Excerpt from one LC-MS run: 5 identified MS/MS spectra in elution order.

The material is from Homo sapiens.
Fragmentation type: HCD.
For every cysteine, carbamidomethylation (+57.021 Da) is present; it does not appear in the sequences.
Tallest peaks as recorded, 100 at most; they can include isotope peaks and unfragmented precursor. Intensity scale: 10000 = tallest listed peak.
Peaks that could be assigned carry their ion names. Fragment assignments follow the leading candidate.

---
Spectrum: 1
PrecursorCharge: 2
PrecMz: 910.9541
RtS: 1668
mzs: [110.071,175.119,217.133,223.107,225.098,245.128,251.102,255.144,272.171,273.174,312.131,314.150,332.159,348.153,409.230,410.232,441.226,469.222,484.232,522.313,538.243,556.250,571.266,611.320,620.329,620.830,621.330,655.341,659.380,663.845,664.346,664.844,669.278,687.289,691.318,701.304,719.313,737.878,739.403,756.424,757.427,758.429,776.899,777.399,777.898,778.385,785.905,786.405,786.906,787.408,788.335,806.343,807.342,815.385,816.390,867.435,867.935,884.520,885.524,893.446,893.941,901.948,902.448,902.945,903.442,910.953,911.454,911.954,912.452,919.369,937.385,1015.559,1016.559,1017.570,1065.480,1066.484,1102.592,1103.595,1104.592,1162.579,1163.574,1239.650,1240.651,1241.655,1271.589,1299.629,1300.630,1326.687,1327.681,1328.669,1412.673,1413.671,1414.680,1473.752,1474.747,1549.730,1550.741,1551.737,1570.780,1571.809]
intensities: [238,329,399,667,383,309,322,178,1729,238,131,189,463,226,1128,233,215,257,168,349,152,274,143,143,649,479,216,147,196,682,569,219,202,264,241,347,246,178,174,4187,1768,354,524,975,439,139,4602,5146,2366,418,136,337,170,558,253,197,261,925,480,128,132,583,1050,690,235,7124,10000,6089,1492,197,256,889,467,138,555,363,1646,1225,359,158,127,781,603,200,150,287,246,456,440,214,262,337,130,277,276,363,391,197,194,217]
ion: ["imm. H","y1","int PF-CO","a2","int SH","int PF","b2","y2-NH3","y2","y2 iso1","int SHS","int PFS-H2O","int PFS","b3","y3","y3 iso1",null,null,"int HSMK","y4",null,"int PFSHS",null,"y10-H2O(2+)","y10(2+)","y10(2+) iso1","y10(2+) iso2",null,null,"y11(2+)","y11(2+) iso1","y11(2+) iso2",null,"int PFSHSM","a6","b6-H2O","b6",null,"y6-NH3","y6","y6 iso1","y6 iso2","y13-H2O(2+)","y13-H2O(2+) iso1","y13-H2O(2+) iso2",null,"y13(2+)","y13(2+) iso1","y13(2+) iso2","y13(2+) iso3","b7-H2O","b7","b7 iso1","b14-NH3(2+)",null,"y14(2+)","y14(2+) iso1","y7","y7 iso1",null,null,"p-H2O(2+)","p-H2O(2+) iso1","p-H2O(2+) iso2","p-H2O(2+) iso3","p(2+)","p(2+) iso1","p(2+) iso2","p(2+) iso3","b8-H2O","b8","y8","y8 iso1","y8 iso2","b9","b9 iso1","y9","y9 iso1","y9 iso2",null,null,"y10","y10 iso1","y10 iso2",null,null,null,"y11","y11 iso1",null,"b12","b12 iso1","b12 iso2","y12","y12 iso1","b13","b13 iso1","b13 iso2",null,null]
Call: SYPFSHSMKPHLHPR - 99%
Modifications: none; Mass error: -0.2 ppm; Share of listed intensity explained: 95%; Protein match: Lysozyme g-like protein 2 (LYG2, Q86SG7)

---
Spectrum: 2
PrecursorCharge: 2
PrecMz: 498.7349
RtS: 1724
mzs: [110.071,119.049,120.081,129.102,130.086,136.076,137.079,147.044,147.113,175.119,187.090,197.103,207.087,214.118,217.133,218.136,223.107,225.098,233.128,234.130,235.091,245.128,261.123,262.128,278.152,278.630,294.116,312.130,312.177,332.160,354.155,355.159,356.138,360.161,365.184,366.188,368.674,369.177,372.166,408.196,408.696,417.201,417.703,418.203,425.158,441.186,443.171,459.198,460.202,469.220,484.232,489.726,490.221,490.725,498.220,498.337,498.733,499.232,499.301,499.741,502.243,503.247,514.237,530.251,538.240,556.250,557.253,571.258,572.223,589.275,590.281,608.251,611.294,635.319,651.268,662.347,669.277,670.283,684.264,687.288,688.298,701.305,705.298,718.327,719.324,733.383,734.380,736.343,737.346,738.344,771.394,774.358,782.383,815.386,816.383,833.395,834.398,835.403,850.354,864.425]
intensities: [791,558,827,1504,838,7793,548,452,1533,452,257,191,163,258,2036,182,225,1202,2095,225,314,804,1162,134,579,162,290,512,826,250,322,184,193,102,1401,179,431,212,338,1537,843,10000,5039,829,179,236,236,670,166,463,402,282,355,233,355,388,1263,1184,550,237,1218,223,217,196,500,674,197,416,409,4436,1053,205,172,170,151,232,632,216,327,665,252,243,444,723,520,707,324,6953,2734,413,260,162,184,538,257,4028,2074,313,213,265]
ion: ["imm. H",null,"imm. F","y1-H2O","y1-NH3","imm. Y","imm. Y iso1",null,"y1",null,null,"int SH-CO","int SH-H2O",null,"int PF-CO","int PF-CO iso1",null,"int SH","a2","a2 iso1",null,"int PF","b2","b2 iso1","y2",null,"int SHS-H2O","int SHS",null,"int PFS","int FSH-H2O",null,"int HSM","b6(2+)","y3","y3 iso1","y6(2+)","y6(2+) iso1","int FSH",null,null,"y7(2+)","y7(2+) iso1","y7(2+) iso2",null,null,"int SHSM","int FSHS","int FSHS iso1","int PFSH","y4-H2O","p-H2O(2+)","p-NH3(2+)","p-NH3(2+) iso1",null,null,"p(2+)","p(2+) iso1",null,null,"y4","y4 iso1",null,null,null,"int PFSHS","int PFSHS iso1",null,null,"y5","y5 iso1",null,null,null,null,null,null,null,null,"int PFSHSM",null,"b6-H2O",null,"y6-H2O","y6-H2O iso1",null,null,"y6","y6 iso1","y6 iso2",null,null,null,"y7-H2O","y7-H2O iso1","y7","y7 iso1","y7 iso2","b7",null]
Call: YPFSHSMK - 99%
Modifications: none; Mass error: +1.8 ppm; Share of listed intensity explained: 84%; Protein match: Lysozyme g-like protein 2 (LYG2, Q86SG7)

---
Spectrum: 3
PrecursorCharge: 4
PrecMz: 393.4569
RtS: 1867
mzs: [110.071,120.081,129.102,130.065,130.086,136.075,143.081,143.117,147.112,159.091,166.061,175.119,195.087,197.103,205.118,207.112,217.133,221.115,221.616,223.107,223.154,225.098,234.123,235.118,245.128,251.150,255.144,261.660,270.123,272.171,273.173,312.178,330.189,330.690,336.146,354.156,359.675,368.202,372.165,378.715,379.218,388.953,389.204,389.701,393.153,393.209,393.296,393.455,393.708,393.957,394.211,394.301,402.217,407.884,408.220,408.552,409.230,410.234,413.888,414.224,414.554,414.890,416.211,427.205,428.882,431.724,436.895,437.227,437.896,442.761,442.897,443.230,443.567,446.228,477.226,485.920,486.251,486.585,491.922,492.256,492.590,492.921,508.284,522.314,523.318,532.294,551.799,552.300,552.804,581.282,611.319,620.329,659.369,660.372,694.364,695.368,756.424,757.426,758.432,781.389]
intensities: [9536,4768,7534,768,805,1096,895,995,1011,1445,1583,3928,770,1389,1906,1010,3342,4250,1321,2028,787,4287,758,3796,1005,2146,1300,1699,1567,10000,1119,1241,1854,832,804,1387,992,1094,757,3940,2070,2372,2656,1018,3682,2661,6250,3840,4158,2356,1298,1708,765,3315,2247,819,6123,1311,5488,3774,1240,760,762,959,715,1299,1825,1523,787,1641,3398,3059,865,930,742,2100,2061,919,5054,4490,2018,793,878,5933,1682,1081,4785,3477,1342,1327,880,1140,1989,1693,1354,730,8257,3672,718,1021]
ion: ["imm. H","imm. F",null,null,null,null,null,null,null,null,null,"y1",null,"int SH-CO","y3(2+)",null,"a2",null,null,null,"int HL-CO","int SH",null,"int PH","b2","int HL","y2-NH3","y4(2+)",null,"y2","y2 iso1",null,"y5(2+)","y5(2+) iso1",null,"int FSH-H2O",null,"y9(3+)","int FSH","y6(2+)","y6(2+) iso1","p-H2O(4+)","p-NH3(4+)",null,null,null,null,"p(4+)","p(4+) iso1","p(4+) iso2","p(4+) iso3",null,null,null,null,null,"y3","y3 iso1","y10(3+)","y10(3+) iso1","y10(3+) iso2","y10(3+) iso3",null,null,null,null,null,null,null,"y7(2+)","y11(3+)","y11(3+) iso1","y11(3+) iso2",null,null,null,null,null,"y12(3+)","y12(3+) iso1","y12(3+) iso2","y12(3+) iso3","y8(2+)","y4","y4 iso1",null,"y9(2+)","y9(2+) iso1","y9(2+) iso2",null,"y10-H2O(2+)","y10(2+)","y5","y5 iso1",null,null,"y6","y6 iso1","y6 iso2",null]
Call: PFSHSMKPHLHPR - 99%
Modifications: none; Mass error: -0.1 ppm; Share of listed intensity explained: 68%; Protein match: Lysozyme g-like protein 2 (LYG2, Q86SG7)

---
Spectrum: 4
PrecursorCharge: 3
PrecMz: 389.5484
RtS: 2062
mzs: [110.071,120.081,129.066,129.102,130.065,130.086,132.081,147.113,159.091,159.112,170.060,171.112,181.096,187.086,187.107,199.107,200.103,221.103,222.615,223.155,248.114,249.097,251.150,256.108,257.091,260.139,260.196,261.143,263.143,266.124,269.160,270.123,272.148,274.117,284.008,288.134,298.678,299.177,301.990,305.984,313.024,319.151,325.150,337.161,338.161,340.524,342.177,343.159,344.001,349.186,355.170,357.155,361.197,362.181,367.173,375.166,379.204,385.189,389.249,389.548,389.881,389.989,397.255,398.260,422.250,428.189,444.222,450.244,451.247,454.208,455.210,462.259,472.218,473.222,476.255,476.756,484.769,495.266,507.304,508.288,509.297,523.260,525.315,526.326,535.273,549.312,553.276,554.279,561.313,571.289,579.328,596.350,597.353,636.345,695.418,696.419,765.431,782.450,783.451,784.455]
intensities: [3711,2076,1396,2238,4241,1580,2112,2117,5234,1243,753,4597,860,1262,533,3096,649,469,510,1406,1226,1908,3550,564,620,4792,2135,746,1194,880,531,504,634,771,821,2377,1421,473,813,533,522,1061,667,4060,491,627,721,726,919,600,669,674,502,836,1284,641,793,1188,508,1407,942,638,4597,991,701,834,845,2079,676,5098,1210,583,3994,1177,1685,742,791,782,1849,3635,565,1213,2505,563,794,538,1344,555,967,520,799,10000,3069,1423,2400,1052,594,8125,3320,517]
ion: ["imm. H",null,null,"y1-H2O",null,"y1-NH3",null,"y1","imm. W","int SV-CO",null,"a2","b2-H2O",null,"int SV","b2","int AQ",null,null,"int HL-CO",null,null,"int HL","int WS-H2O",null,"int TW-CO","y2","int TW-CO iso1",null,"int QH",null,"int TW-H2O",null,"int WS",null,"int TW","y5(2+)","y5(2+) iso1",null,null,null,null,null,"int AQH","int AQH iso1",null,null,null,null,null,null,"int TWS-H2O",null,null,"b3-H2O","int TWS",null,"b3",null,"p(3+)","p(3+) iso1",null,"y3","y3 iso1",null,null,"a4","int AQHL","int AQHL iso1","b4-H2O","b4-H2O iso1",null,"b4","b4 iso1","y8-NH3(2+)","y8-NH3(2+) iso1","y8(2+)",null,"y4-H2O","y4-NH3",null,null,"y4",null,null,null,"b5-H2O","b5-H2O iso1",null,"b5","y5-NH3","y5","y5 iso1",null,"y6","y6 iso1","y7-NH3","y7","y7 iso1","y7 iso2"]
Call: PTWSVAQHLK - 99%
Modifications: none; Mass error: -0.9 ppm; Share of listed intensity explained: 75%; Protein match: Lysozyme g-like protein 2 (LYG2, Q86SG7)

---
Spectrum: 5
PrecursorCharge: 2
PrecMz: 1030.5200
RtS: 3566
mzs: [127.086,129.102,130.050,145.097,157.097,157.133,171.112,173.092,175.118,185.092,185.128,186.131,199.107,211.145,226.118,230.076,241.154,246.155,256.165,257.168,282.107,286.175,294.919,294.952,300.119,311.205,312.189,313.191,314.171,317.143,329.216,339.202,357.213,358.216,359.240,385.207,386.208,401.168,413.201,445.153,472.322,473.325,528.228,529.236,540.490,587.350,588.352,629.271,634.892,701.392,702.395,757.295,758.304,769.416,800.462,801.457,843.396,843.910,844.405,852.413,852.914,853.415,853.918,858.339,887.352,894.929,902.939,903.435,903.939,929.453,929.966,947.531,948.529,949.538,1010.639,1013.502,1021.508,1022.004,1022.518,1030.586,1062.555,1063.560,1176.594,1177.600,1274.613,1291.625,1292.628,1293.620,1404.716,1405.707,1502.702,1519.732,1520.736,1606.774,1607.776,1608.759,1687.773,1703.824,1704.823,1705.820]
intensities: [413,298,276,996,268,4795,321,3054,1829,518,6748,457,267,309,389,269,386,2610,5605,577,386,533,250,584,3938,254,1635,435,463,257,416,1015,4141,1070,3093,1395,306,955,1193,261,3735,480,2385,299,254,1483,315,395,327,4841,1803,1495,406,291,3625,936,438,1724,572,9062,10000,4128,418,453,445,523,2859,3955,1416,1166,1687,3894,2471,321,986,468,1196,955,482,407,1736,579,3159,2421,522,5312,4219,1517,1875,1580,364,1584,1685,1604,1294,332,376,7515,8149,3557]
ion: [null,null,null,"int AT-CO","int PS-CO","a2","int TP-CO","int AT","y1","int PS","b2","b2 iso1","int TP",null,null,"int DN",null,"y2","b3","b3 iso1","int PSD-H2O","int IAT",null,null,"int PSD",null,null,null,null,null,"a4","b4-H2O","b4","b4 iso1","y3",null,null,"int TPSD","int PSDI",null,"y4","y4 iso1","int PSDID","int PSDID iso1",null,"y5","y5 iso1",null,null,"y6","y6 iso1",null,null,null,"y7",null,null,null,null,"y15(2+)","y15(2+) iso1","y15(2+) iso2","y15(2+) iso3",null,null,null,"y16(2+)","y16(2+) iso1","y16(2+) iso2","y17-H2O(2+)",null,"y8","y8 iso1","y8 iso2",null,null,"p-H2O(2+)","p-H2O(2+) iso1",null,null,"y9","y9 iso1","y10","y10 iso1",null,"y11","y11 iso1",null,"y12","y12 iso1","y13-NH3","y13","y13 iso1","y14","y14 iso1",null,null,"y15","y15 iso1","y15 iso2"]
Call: AIATPSDIDNDFVNDIIAR - 99%
Modifications: none; Mass error: +1.6 ppm; Share of listed intensity explained: 87%; Protein match: Lysozyme g-like protein 2 (LYG2, Q86SG7)